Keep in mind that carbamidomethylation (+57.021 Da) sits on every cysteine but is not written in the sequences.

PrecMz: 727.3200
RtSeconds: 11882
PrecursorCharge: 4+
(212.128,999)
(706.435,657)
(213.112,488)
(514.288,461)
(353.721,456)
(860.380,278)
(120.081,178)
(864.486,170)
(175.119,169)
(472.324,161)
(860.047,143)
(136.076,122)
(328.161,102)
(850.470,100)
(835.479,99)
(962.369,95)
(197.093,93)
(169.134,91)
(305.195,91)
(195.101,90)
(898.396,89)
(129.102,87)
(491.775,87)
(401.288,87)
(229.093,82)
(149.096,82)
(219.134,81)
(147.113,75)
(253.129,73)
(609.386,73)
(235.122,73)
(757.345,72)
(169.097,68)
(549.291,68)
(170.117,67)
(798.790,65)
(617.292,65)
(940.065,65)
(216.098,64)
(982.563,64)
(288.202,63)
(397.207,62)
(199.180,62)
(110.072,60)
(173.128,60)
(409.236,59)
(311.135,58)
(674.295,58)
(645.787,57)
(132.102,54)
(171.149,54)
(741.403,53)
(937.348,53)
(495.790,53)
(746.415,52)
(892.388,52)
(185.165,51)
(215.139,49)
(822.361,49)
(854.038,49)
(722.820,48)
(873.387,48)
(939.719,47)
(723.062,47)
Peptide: VNNPDN[Deamidated]HAHYTEADDDDFEPHAIIR 0.90
Modified residues: deamidation on N6 | Precursor error: -1.0 ppm | Protein: Mitogen-activated protein kinase kinase kinase kinase 5 (MAP4K5, Q9Y4K4) | Neutral mass: 2905.251 Da | Order taken from the database: V1-N2, P4-E12, A13-D16
Labelled peaks: 175.119 y1; 288.202 y2; 401.288 y3; 472.324 y4; 609.386 y5; 305.195 y5²⁺; 706.435 y6; 353.721 y6²⁺; 835.479 y7; 491.775 y8²⁺; 549.291 y9²⁺; 757.345 y13²⁺; 860.380 y22³⁺; 898.396 y23³⁺; 328.161 b3; 409.236 y7-H2O²⁺; 197.093 b2-NH3; 311.135 b3-NH3; 722.820 parent-H2O⁴⁺; 723.062 parent-NH3⁴⁺; 229.093 int NN; 110.072 immonium H; 120.081 immonium F; 136.076 immonium Y

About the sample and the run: The sample was obtained from Homo sapiens. Sample conditions: extract: multidrug inhibitor bead kinase enrichment; method: 2 m monolithic silica-C18 column, Q Exactive. The protease used was trypsin. Fragmentation: HCD.